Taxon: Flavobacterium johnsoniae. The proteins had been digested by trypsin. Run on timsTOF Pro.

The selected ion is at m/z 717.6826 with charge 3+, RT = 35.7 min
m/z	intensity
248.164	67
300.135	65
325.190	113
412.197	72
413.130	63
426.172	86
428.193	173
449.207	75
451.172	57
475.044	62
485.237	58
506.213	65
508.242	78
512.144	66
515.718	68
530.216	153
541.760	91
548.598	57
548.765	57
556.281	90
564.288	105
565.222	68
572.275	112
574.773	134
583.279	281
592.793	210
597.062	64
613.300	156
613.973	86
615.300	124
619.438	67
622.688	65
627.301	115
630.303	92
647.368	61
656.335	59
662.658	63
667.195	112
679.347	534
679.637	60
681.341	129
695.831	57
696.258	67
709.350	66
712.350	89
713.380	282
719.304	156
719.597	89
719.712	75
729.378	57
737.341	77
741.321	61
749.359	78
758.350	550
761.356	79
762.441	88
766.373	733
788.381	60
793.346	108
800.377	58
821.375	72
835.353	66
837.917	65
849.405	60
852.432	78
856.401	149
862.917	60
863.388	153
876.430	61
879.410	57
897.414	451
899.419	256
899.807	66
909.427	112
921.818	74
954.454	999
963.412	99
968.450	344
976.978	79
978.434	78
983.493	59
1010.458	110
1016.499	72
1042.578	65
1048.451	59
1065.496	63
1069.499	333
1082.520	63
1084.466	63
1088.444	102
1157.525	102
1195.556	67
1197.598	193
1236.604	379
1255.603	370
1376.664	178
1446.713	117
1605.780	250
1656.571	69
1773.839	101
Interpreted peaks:
m/z 248.164: y2+
m/z 325.190: PVQ internal
m/z 449.207: y8++
m/z 572.275: b5+
m/z 627.301: PITEDA internal
m/z 679.347: y6+
m/z 766.373: y7+
m/z 879.410: y8-H2O+
m/z 897.414: y8+
m/z 954.454: b9+
m/z 968.450: y9+
m/z 1065.496: b10-NH3+
m/z 1069.499: y10+
m/z 1082.520: b10+
m/z 1236.604: b12-H2O+
m/z 1376.664: y13-NH3+
m/z 1446.713: y14-H2O+
Peptide call: MPITEDAPVQTAMSPYGNTK
Confidence: 90%
Modifications: none; Chemical formula: C92H147N23O32S2; Theoretical neutral mass: 2150.0024 Da; Precursor error: +11.0 ppm; Matched intensity: 35%; Bonds covered: 8 of 19; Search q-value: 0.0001